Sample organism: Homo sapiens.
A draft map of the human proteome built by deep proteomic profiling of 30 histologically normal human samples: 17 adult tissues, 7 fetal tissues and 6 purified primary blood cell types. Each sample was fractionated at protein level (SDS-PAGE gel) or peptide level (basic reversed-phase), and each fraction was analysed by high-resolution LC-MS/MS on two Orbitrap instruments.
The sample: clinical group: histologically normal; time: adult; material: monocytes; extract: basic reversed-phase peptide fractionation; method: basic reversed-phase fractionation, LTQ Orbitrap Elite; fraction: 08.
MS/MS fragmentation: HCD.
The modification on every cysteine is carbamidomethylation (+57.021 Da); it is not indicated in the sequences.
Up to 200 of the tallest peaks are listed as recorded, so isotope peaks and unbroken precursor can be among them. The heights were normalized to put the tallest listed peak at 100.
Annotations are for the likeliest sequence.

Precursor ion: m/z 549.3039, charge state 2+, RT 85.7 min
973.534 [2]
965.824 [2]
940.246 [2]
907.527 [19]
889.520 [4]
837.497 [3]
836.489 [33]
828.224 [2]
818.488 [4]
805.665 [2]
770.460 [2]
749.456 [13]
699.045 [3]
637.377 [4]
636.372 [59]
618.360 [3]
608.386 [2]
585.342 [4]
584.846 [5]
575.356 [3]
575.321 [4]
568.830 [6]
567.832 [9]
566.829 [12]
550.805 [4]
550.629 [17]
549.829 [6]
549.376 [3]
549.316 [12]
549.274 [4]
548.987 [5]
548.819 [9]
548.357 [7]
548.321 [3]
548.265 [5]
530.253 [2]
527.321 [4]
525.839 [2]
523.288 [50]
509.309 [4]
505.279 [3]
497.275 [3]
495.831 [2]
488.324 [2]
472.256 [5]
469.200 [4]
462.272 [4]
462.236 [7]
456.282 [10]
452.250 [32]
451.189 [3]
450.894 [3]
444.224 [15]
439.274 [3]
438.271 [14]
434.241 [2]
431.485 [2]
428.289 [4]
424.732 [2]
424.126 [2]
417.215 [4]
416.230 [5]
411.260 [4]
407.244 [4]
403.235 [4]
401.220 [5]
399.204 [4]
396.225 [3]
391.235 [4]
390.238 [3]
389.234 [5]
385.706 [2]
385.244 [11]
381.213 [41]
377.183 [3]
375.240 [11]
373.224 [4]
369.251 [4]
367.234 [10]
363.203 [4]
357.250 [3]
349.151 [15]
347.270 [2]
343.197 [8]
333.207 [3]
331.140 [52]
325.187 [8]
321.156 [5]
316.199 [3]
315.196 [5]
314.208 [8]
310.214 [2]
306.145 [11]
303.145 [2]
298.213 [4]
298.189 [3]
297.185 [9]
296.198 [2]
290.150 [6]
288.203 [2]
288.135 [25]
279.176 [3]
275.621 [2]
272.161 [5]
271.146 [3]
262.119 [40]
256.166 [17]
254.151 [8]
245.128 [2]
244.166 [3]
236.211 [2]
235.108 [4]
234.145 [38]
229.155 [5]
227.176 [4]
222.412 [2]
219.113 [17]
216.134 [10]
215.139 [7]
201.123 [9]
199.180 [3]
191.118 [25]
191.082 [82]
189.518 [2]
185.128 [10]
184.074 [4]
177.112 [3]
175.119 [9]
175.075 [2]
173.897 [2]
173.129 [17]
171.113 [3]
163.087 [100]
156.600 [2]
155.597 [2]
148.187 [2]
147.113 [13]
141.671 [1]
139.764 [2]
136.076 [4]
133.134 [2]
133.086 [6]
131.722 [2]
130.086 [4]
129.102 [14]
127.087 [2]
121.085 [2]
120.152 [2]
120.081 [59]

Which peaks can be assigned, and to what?
147.113 y1; 234.145 y2; 381.213 y3; 452.250 y4; 523.288 y5; 636.372 y6; 749.456 y7; 836.489 y8; 907.527 y9; 191.082 b1; 262.119 b2; 349.151 b3; 462.236 b4; 575.321 b5; 129.102 y1-H2O; 130.086 y1-NH3; 216.134 y2-H2O; 363.203 y3-H2O; 434.241 y4-H2O; 505.279 y5-H2O; 618.360 y6-H2O; 889.520 y9-H2O; 331.140 b3-H2O; 444.224 b4-H2O; 163.087 a1; 321.156 a3; 173.129 internal SI-CO; 185.128 internal LA; 191.118 internal AF-CO; 199.180 internal IL-CO; 201.123 internal SI; 219.113 internal AF; 227.176 internal IL; 235.108 internal FS; 254.151 internal ASI-H2O; 256.166 internal LAA; 272.161 internal ASI; 288.135 internal AFS-H2O; 290.150 internal AAF; 296.198 internal SIL-H2O; 298.213 internal ILA; 306.145 internal AFS; 314.208 internal SIL; 369.251 internal ILAA; 377.183 internal AAFS; 385.244 internal ASIL; 403.235 internal LAAF; 120.081 immonium F; 121.085 immonium F M+1; 637.377 y6 M+1; 837.497 y8 M+1

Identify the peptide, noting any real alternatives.
[+43.0058]-FASILAAFSK
Chance of being right: 0.99
Competing matches: none found

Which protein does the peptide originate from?
Adenylate kinase 2, mitochondrial (AK2, P54819), residues 220 to 229.

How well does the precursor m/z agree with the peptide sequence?
Calculated m/z: 549.3031; error: +1.4 ppm.

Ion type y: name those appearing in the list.
y1, y2, y3, y4, y5, y6, y7, y8 and y9.

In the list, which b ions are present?
b1, b2, b3, b4 and b5.